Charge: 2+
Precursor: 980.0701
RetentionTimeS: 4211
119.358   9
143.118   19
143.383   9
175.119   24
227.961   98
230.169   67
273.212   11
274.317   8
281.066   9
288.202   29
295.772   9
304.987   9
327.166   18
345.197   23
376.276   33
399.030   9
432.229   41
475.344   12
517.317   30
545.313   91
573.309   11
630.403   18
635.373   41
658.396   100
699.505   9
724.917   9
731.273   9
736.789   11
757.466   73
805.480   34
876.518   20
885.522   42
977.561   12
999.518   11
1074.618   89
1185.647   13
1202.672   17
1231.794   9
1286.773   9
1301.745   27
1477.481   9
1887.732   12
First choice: [TMT6plex]-DSLIVQPTAGIC[Carbamidomethyl]VK[TMT6plex], 0.99
Modified residues: a TMT 6/10/11-plex tag on the N-terminus, carbamidomethylation on C12 and a TMT 6/10/11-plex tag on K14
Calculated monoisotopic mass: 1958.1276 Da
Cleavages seen: 12 of 13
Organism: Drosophila melanogaster
Precursor neutral mass: 1958.126 Da
Assigned peaks: b4 = 658.396, b3 = 545.313, y8 = 1074.618, b5 = 757.466, tag ion = 230.169, b6 = 885.522, y3 = 635.373, b2 = 432.229, y5 = 805.480, y1 = 376.276, a3 = 517.317, y10 = 1301.745, b1 = 345.197, y6 = 876.518, a4 = 630.403, QPT internal = 327.166, y9 = 1202.672, y9-NH3 = 1185.647, y7 = 977.561, y2 = 475.344

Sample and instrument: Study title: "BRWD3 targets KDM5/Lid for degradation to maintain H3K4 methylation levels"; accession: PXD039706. Sample origin: Drosophila melanogaster. The study asks how the Cul4-DDB1 substrate receptor BRWD3 controls H3K4 methylation in Drosophila. Anti-HA immunoprecipitates from embryos expressing BRWD3-HA and from Oregon-R control embryos (three biological replicates each) were TMT-labelled, pooled and analysed together to find BRWD3 interactors. Recorded for this sample: material: embryos; time: 18-24 h after egg laying; extract: anti-HA immunoprecipitation; mixed conditions: BRWD3-HA IP and Oregon-R control IP, 3 replicates each. Protease: trypsin. Instrument: Orbitrap Fusion, HCD.